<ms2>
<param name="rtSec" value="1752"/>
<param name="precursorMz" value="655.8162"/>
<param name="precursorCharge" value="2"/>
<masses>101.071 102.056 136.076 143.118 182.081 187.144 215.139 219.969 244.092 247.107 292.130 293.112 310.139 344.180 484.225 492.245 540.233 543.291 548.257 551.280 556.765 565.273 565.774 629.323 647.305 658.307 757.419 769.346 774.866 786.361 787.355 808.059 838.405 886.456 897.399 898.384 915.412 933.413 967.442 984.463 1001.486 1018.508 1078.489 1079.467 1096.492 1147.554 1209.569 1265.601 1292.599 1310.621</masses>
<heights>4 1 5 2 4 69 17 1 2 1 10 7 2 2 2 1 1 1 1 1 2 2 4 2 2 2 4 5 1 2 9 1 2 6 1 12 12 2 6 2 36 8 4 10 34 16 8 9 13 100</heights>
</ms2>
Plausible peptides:
#1 TLEERKEDQY [secure]
Modified residues: none
Matched intensity: 77%
Bonds covered: 9 of 9
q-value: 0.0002
Protein: Biliverdin reductase A (BLVRA, P53004)
Neutral mass: 1309.618 Da
Labelled peaks: 1310.62 [precursor] | 187.14 [a2] | 1001.49 [b8] | 1096.49 [y8] | 215.14 [b2] | 1079.47 [y8-NH3] | 292.13 [y2-H2O] | 1209.57 [y9] | 293.11 [y2-NH3] | 967.44 [y7] | 886.46 [b7] | 136.08 [imm(Y)] | 757.42 [b6] | 101.07 [imm(Q)] | 182.08 [y1] | 1078.49 [y8-H2O] | 244.09 [internal DQ] | 310.14 [y2] | 984.46 [b8-NH3] | 484.23 [y7++] | 344.18 [b3] | 647.31 [precursor-NH3++] | 838.41 [y6] | 565.27 [b9++] | 556.77 [b9-NH3++] | 629.32 [b5] | 540.23 [y8-NH3++] | 492.25 [b8-H2O++] | 102.06 [imm(E)]

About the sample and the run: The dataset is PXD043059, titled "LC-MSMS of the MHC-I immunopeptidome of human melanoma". Derived from Homo sapiens. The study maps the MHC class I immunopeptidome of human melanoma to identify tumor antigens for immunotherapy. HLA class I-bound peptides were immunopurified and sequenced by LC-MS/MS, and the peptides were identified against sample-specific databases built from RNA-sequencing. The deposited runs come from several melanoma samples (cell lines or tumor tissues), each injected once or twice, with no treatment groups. Experimental condition: extract: MHC class I immunoprecipitated peptides. No protease was used to prepare these peptides. Instrument of acquisition: orbitrap.